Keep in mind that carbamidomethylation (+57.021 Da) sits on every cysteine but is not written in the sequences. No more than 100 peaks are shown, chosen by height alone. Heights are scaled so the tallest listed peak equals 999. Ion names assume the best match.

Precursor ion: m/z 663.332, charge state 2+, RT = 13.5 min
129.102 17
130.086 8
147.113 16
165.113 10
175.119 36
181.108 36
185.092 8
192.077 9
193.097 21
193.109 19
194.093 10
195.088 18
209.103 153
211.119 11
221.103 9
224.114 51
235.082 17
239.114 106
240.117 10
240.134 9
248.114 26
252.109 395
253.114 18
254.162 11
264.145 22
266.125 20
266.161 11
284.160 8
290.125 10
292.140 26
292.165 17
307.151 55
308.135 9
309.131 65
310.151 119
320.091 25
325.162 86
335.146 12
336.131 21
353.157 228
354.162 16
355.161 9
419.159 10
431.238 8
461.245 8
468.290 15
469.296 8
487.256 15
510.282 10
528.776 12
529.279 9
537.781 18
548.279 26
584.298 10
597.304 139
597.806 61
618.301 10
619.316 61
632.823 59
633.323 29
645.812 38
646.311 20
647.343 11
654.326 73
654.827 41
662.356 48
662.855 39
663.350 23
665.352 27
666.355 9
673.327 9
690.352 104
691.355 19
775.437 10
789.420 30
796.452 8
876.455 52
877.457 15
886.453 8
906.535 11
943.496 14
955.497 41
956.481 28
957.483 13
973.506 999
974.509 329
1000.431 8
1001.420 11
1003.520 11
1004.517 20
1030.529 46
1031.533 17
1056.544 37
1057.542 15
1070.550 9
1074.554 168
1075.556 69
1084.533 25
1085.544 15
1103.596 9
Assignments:
175.119,y1 +R
461.245,y4 +SQA
548.279,y5 +S
619.316,y6 +A
690.352,y7 +A
789.420,y8 +V
876.455,y9 +S
973.506,y10 +P
487.256,y10^2
1074.554,y11 +T
537.781,y11^2
252.109,b2 +(+43.01)-AH
353.157,b3 +T
673.327,y7-17
955.497,y10-18
956.481,y10-17
1056.544,y11-18
528.776,y11-18^2
597.304,y12-18^2
335.146,b3-18
618.301,b6-18
224.114,a2
325.162,a3
654.326,parent-18^2
185.092,int(PS)
211.119,int(HT-28)
221.103,int(HT-18)
239.114,int(HT)
284.160,int(PSV)
240.117,int(HT) M+1
253.114,b2 M+1
354.162,b3 M+1
529.279,y11-18^2 M+1
597.806,y12-18^2 M+1
654.827,parent-18^2 M+1
691.355,y7 M+1
877.457,y9 M+1
957.483,y10-17 M+1
974.509,y10 M+1
1057.542,y11-18 M+1
1075.556,y11 M+1
Candidate sequences:
* (+43.01)-AHTPSVAASSQAR | 99%
Mods: carbamylation on the N-terminus
Matched intensity: 71%
Stretches of unproven order: A1-H2, S10-A12

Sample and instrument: Species of origin: Homo sapiens. Experimental condition: clinical group: histologically normal; time: adult; material: monocytes; extract: basic reversed-phase peptide fractionation; method: basic reversed-phase fractionation, LTQ Orbitrap Elite; fraction: 13. Digested with trypsin. Peptide fragmentation: HCD.